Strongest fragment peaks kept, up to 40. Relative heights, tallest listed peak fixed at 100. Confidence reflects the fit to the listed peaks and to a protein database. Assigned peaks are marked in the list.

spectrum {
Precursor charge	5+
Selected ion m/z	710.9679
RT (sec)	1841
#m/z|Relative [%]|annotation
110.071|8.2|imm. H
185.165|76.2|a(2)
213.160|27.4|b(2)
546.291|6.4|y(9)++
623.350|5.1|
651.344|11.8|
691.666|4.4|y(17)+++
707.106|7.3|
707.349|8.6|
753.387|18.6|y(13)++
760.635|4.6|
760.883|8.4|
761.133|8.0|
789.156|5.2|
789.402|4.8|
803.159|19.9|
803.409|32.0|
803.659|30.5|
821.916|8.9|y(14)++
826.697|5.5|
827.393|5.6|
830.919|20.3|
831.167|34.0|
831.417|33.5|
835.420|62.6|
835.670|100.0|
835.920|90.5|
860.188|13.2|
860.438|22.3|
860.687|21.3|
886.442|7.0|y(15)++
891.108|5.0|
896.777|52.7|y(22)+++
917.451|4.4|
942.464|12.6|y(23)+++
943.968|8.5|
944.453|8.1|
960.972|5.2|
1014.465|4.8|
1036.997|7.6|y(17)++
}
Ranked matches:
1. LVEGITLHPIYNKWDEHSPVMPAGQFPYRR - fair
2. LVEGITLHPIYNKWDEHAPVM[Oxidation]PAGQFPYRR - speculative
The evidence is split between these peptides.
Neutral mass: 3549.803 Da

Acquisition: Source organism: Akkermansia muciniphila ATCC BAA-835. The sample: strain: MucT (ATCC BAA-835); material: cells; medium: basal medium; treatment: vehicle control; time: 12 h. The digesting enzyme was trypsin. The instrument was Orbitrap Exploris 480, and the fragmentation method was HCD.